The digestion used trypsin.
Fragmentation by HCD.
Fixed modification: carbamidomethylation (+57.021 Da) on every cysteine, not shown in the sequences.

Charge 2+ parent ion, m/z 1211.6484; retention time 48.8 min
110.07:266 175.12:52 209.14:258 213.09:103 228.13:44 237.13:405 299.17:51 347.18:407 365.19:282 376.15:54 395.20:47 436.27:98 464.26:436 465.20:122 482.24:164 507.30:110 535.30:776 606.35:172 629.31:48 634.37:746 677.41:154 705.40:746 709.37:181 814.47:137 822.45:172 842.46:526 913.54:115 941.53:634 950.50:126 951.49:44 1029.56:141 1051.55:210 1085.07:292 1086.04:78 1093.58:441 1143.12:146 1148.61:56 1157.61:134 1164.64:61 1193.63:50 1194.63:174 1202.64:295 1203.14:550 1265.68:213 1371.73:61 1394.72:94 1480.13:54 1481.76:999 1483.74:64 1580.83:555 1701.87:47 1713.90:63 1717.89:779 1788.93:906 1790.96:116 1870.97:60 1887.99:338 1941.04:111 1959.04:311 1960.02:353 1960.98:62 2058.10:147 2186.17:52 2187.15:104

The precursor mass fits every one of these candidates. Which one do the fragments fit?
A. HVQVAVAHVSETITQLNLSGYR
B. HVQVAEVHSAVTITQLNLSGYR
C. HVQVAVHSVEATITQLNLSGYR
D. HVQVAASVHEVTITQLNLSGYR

Chosen: A (HVQVAVAHVSETITQLNLSGYR). Match counts for b and y ions: 32 for A, 24 for B, 26 for C and 24 for D.

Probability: 99%
Annotation: 110.07 -> immonium H; 175.12 -> y1+; 209.14 -> a2+; 228.13 -> internal-VQ; 237.13 -> b2+; 299.17 -> internal-QVA; 347.18 -> b3-H2O+; 365.19 -> b3+; 395.20 -> y3+; 436.27 -> a4+; 464.26 -> b4+; 482.24 -> y4+; 507.30 -> a5+; 535.30 -> b5+; 634.37 -> b6+; 677.41 -> a7+; 705.40 -> b7+; 709.37 -> y6+; 814.47 -> a8+; 822.45 -> y7+; 842.46 -> b8+; 913.54 -> a9+; 941.53 -> b9+; 950.50 -> y8+; 1029.56 -> y19++; 1051.55 -> y9+; 1085.07 -> y20-NH3++; 1093.58 -> y20++; 1143.12 -> y21++; 1157.61 -> b11+; 1164.64 -> y10+; 1202.64 -> precursor-H2O++; 1203.14 -> precursor-NH3++; 1265.68 -> y11+; 1371.73 -> b13+; 1394.72 -> y12+; 1481.76 -> y13+; 1580.83 -> y14+; 1717.89 -> y15+; 1788.93 -> y16+; 1870.97 -> y17-NH3+; 1887.99 -> y17+; 1941.04 -> b18+; 1959.04 -> y18+; 2058.10 -> y19+; 2186.17 -> y20+